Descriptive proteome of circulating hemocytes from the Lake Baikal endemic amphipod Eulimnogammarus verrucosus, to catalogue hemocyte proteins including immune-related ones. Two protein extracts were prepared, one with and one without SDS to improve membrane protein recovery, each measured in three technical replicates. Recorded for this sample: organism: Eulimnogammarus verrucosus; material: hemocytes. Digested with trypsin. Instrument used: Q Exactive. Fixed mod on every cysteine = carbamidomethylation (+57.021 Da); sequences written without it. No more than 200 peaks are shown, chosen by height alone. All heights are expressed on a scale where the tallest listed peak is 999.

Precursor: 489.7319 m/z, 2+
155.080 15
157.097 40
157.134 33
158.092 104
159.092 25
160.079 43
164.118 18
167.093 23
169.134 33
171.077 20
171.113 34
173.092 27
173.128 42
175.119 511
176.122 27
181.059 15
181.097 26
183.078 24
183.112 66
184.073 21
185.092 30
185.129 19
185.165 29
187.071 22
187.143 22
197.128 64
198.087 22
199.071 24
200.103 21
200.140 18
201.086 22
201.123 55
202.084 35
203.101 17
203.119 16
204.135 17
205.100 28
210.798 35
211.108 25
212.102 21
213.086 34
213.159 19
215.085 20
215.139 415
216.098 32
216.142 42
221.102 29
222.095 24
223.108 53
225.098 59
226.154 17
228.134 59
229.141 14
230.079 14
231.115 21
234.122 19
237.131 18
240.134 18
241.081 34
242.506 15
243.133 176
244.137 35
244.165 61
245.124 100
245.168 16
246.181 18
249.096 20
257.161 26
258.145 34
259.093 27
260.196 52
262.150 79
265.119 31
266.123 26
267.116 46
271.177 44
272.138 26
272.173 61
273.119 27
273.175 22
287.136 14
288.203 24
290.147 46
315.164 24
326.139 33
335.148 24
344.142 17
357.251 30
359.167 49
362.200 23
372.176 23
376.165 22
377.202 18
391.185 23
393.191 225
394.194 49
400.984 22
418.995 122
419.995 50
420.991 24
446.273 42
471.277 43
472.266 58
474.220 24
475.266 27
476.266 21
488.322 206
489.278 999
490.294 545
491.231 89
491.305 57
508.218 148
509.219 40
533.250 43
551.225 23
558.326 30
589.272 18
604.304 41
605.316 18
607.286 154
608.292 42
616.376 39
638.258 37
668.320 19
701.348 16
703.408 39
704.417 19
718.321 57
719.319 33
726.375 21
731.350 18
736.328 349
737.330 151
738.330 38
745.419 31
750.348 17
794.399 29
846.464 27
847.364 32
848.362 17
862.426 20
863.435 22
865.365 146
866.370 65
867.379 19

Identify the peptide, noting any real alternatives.
1) LEEVDMSR - confident, 99%

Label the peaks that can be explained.
175.119  y1
215.139  a2
736.328  y6
393.191  y3
243.133  b2
607.286  y5
737.330  y6 iso1
508.218  y4
865.365  y7
158.092  y1-NH3
245.124  y2-NH3
262.150  y2
866.370  y7 iso1
718.321  y6-H2O
394.194  y3 iso1
608.292  y5 iso1
216.142  a2 iso1
509.219  y4 iso1
738.330  y6 iso2
244.137  b2 iso1
241.081  internal-EE-H2O
719.319  y6-H2O iso1
847.364  y7-H2O
176.122  y1 iso1
259.093  internal-EE
372.176  b3
376.165  y3-NH3
867.379  y7 iso2
589.272  y5-H2O
344.142  internal-EVD
848.362  y7-H2O iso1

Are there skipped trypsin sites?
Zero.

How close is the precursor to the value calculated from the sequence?
Error +0.5 ppm vs. calculated m/z 489.7317.

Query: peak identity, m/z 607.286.
m/z 607.286 is assigned as y5, that is, the last 5 residues (VDMSR), charge 1+.

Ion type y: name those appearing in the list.
y1, y2, y3, y4, y5, y6 and y7.